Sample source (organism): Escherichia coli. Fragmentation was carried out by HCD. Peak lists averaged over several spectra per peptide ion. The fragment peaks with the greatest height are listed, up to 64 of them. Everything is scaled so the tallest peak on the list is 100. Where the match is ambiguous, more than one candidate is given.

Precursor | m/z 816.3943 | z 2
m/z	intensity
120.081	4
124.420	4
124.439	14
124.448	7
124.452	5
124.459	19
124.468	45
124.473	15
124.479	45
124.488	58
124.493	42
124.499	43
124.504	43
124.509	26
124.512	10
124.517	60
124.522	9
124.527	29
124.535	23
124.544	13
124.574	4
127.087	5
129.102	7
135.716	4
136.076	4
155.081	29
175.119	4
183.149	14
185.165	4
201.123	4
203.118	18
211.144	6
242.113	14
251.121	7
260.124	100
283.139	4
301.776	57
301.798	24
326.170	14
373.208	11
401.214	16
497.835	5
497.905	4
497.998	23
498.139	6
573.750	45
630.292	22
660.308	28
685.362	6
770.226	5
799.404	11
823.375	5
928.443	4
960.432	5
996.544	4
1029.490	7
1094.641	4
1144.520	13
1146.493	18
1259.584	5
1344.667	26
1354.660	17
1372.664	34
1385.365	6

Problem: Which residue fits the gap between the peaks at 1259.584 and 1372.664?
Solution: Between the peaks lies a gap of 113.080, matching leucine or isoleucine (L/I), for which the residue mass is 113.084.

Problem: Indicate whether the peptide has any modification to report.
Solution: No, none to report.

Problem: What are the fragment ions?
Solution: {"260.124": "y3", "373.208": "y4", "1144.520": "y11", "660.308": "b6", "823.375": "b7", "960.432": "b8", "1146.493": "b10", "573.750": "b10(2+)", "1259.584": "b11", "630.292": "b11(2+)", "1372.664": "b12", "242.113": "y3-H2O", "1354.660": "b12-H2O", "1344.667": "a12", "136.076": "immonium Y"}

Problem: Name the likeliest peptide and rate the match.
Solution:
#1 RYPAGDYHADLLPGS - 99%

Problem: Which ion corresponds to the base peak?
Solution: The peak at m/z 260.124 belongs to y3, i.e. the last 3 residues (PGS), charge 1+.

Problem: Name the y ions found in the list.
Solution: y3, y4 and y11.

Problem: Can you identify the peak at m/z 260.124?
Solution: For m/z 260.124, the assignment is y3: the last 3 residues (PGS), charge 1+.

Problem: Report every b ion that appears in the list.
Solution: b6, b7, b8, b10, b11 and b12.